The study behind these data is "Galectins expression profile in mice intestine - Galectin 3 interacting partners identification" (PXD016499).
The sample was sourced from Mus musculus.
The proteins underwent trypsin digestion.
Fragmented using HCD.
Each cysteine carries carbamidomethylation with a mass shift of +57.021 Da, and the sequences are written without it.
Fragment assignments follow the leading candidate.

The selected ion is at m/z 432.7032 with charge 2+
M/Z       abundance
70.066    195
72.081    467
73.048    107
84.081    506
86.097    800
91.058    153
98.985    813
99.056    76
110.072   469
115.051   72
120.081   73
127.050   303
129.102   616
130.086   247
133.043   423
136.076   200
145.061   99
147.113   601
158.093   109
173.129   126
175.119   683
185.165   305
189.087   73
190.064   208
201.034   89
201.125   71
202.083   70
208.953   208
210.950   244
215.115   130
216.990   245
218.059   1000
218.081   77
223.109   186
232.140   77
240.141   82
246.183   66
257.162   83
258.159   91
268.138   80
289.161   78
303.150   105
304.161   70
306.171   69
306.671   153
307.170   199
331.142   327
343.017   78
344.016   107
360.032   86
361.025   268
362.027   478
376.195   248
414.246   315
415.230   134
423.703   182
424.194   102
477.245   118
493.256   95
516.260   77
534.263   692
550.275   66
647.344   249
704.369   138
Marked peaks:
ion	m/z
y1 +R	175.119
y2 +N	289.161
y3 +S	376.195
y4 +T	477.245
y5 +G	534.263
y6 +L	647.344
y7 +G	704.369
b2 +CG	218.059
b3 +L	331.142
y1-NH3	158.093
a1	133.043
a2	190.064
a3	303.150
precursor-H2O++	423.703
precursor-NH3++	424.194
imm L/I	86.097
Candidate: CGLGTSNR (very strong)
Explained intensity: 37%; Bonds covered: 7 of 7; Protein's organism: Mus musculus